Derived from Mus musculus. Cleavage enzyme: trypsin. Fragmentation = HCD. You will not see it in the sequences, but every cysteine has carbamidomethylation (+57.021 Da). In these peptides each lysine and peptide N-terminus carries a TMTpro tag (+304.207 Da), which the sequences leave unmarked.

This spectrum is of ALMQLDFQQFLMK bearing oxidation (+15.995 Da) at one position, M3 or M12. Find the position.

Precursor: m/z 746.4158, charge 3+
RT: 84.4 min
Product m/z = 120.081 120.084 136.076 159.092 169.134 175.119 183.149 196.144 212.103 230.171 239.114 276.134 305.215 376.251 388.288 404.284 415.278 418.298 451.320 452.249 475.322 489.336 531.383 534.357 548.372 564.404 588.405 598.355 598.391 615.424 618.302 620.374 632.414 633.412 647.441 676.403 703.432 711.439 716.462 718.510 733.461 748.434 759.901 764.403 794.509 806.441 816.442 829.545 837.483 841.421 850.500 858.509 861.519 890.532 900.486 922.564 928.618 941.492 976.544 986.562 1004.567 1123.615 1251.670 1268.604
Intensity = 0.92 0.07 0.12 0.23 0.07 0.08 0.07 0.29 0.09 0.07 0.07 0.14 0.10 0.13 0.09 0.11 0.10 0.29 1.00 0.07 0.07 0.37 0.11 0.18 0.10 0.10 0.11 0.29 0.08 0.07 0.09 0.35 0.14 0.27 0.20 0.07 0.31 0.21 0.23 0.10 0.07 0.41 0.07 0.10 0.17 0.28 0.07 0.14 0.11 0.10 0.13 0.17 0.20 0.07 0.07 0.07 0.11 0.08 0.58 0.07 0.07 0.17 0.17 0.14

The site is M12: ALMQLDFQQFLM[+15.9949]K. When tested against b3 at 620.374, b4 at 748.434 and b6 at 976.544, the placement at M12 holds and the placement at M3 does not.

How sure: 0.99
Fragment matches:
120.08	Imm-F
276.13	internal FQ
305.22	cleaved tag
376.25	b1
451.32	y1
489.34	b2
534.36	y2-CH4SO
598.36	y2
620.37	b3
647.44	y3-CH4SO
711.44	y3
748.43	b4
794.51	y4-CH4SO
858.51	y4
861.52	b5
922.56	y5-CH4SO
976.54	b6
986.56	y5
1123.62	b7
1251.67	b8